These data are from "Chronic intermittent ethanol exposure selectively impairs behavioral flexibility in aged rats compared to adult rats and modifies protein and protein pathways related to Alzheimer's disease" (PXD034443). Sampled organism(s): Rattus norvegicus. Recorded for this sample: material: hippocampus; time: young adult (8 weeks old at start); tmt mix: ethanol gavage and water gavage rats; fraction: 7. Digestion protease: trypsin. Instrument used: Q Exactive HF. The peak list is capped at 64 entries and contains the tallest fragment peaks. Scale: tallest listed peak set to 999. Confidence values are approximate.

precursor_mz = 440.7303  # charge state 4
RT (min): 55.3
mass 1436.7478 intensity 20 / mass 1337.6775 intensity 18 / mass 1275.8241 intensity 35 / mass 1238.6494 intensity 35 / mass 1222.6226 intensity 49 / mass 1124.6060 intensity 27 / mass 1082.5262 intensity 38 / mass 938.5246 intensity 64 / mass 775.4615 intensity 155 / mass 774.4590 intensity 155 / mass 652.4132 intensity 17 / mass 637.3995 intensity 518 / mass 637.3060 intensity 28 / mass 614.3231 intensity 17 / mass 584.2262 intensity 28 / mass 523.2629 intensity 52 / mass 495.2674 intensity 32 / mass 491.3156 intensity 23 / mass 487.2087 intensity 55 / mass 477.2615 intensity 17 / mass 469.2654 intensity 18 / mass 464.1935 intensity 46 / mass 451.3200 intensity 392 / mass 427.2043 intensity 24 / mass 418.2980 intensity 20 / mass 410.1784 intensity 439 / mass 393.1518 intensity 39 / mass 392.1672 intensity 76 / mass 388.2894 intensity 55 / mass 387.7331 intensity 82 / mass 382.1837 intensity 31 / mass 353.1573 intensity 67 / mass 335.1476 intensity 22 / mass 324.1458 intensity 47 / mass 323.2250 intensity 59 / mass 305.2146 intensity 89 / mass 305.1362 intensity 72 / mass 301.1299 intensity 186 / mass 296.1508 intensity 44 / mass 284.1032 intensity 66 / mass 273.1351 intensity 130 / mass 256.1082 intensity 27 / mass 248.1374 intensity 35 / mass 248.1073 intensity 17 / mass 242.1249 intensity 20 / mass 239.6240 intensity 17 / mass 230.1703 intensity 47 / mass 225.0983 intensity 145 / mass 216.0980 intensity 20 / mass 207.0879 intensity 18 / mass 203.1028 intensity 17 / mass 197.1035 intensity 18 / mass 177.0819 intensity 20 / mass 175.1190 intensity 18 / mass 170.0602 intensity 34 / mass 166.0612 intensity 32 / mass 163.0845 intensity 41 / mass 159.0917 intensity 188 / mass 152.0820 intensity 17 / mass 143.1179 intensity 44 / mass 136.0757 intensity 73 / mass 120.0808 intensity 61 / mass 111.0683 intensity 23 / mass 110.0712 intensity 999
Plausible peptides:
1. HSQGINWYHWK(tmtpro): confident
Modified residues: a TMTpro tag on K11; Calculated mass: 1758.8915 Da; Bond coverage: 9 of 10; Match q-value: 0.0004
What each peak is: 110.0712 (imm(H)) | 136.0757 (imm(Y)) | 159.0917 (imm(W)) | 177.0819 (b_3 2+) | 197.1035 (a_2) | 207.0879 (b_2-H2O) | 216.0980 (int. SQ) | 225.0983 (b_2) | 273.1351 (int. NW-CO) | 296.1508 (int. HW-CO) | 301.1299 (int. NW) | 305.2146 (cleaved tag) | 324.1458 (int. HW) | 335.1476 (b_3-H2O) | 353.1573 (b_3) | 382.1837 (a_4) | 387.7331 (y_3 2+) | 392.1672 (b_4-H2O) | 393.1518 (b_4-NH3) | 410.1784 (b_4) | 451.3200 (y_1) | 464.1935 (int. NWY) | 469.2654 (y_4 2+) | 487.2087 (int. WYH) | 495.2674 (a_5) | 523.2629 (b_5) | 637.3060 (b_6) | 637.3995 (y_2) | 774.4590 (y_3) | 775.4615 (y_3 isotope)